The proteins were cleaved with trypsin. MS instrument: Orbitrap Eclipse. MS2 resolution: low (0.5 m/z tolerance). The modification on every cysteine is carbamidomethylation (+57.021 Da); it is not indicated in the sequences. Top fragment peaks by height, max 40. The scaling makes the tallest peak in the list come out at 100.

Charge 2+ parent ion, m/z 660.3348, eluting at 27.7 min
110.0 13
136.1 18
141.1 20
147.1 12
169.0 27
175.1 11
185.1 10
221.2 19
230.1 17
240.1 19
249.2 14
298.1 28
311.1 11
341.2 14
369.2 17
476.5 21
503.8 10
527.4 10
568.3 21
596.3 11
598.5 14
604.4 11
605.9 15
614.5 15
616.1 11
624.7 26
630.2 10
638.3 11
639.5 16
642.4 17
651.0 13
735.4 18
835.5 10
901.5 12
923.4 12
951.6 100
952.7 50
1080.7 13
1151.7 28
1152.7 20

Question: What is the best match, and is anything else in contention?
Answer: APAEPSQTLYSR
Reliability: 0.99
Not ruled out: none

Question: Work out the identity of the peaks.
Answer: [(175.1, "y1"), (639.5, "y5"), (951.6, "y8"), (476.5, "y8²⁺"), (1080.7, "y9"), (1151.7, "y10"), (169.0, "b2"), (240.1, "b3"), (369.2, "b4"), (141.1, "a2"), (341.2, "a4"), (136.1, "Y immonium"), (952.7, "y8 13C"), (1152.7, "y10 13C")]

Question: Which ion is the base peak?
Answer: For m/z 951.6, the assignment is y8: the last 8 residues (PSQTLYSR), charge 1+.

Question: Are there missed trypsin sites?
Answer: No missed cleavages.

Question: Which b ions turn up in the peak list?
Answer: b2, b3 and b4.